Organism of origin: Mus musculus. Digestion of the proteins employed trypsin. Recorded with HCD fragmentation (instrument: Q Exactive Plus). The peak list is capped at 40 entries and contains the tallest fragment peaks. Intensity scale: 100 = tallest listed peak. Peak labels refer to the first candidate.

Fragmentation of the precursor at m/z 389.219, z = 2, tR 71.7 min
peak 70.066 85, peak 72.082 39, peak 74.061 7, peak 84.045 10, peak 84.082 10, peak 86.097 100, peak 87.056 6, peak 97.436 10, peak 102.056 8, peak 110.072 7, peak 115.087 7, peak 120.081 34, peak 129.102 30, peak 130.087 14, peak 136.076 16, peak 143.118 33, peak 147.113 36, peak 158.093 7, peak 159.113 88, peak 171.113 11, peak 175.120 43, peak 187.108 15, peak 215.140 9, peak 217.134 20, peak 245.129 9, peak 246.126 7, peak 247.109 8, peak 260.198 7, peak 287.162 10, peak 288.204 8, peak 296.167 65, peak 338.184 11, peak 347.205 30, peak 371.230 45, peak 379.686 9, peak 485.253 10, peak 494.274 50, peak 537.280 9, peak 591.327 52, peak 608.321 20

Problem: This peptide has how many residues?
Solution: The peptide has 7 residues.

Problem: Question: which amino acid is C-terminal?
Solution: That is arginine (R).

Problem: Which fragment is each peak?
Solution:
  175.120 y(1)
  347.205 y(3)
  494.274 y(4)
  591.327 y(5)
  296.167 y(5)++
  187.108 b(2)
  158.093 y(1)-NH3
  287.162 y(5)-H2O++
  159.113 a(2)
  217.134 internal-PF-CO
  245.129 internal-PF
  70.066 imm(P)
  72.082 imm(V)
  74.061 imm(T)
  120.081 imm(F)

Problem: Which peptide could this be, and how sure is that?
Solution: SVPFTAR
Certainty: 95%

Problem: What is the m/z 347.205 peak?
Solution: m/z 347.205 is labelled y(3), which refers to the last 3 residues (TAR), charge 1+.

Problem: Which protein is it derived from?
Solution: Formin-like protein 3 (Fmnl3, Q6ZPF4), residues 1002 to 1008.

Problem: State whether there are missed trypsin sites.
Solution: No missed sites.